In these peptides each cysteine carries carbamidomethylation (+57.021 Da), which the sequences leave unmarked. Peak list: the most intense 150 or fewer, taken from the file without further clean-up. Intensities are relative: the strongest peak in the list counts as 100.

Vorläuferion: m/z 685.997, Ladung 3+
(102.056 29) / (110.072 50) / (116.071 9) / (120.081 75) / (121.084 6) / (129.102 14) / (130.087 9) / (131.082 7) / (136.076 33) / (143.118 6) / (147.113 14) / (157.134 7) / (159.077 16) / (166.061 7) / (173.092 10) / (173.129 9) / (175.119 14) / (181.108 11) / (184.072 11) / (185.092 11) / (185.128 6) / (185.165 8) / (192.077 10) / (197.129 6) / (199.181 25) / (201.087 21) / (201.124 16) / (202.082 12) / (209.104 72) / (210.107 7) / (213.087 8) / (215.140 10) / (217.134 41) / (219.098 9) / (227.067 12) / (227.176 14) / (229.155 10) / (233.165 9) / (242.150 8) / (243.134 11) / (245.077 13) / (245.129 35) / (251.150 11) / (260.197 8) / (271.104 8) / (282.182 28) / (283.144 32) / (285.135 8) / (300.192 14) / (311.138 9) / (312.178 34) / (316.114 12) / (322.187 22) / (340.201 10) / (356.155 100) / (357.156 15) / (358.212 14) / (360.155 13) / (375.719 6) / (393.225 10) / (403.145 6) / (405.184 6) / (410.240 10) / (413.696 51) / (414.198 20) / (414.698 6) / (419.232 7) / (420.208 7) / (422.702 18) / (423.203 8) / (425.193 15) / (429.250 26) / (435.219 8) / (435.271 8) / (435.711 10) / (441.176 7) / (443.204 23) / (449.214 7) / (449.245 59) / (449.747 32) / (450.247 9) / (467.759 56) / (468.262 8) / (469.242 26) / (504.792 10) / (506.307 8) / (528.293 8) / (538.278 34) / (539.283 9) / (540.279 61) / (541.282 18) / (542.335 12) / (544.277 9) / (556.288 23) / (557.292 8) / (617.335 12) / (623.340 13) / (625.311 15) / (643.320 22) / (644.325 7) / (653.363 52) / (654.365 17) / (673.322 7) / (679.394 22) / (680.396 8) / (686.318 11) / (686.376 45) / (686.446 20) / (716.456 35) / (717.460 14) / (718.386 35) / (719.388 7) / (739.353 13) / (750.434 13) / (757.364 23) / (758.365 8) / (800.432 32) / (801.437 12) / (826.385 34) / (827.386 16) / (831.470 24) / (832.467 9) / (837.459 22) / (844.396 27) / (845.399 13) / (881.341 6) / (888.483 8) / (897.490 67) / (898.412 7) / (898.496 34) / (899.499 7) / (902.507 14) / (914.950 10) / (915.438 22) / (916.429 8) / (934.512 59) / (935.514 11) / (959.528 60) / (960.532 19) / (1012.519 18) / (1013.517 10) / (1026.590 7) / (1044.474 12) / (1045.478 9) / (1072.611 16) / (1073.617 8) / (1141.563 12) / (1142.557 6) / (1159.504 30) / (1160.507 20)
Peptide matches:
1. AHFSISNSAEDPFIAIHAE (99%)
Elemental formula: C92H134N24O30; Calculated mass: 2054.9698 Da; Matched intensity: 63%; Cleavages seen: 15 of 18; Neutral mass: 2054.969 Da
Fragment annotation: 102.056 = E immonium, 110.072 = H immonium, 120.081 = F immonium, 121.084 = F immonium M+1, 131.082 = internal SA-CO, 157.134 = internal IA-CO, 159.077 = internal SA, 173.129 = internal SI-CO, 181.108 = a2, 184.072 = internal SN-H2O, 185.092 = internal DP-CO, 185.128 = internal IA, 201.087 = y2-H2O, 201.124 = internal SI, 202.082 = internal SN, 209.104 = b2, 210.107 = b2 M+1, 213.087 = internal DP, 217.134 = internal PF-CO, 219.098 = y2, 227.067 = internal ED-H2O, 245.077 = internal ED, 245.129 = internal PF, 251.150 = internal IH, 285.135 = internal HF, 316.114 = internal AED, 322.187 = internal AIH, 356.155 = y3, 357.156 = y3 M+1, 358.212 = internal PFI, 360.155 = internal DPF, 393.225 = internal AIHA, 403.145 = internal SAED, 413.696 = b8-H2O 2+, 414.198 = b8-H2O 2+ M+1, 414.698 = b8-H2O 2+ M+2, 422.702 = b8 2+, 423.203 = b8 2+ M+1, 425.193 = b4-H2O, 429.250 = internal PFIA, 435.271 = internal IAIH, 443.204 = b4, 449.214 = b9-H2O 2+, 449.245 = y8 2+, 449.747 = y8 2+ M+1, 450.247 = y8 2+ M+2, 469.242 = y4, 528.293 = a5, 538.278 = b5-H2O, 539.283 = b5-H2O M+1, 540.279 = y5, 541.282 = y5 M+1, 542.335 = internal PFIAI, 556.288 = b5, 557.292 = b5 M+1, 625.311 = b6-H2O, 643.320 = b6, 644.325 = b6 M+1, 653.363 = y6, 654.365 = y6 M+1, 679.394 = internal PFIAIH, 680.396 = internal PFIAIH M+1, 739.353 = b7-H2O, 757.364 = b7, 758.365 = b7 M+1, 800.432 = y7, 801.437 = y7 M+1, 826.385 = b8-H2O, 827.386 = b8-H2O M+1, 844.396 = b8, 845.399 = b8 M+1, 897.490 = y8, 898.412 = b9-NH3, 898.496 = y8 M+1, 899.499 = y8 M+2, 915.438 = b9, 1012.519 = y9, 1013.517 = y9 M+1, 1044.474 = b10, 1045.478 = b10 M+1, 1141.563 = y10, 1142.557 = y10 M+1, 1159.504 = b11, 1160.507 = b11 M+1

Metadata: Sample source (organism): Homo sapiens. Conditions of this sample: material: saliva; clinical group: healthy; fraction: 3. For these spectra the fragmentation method was HCD.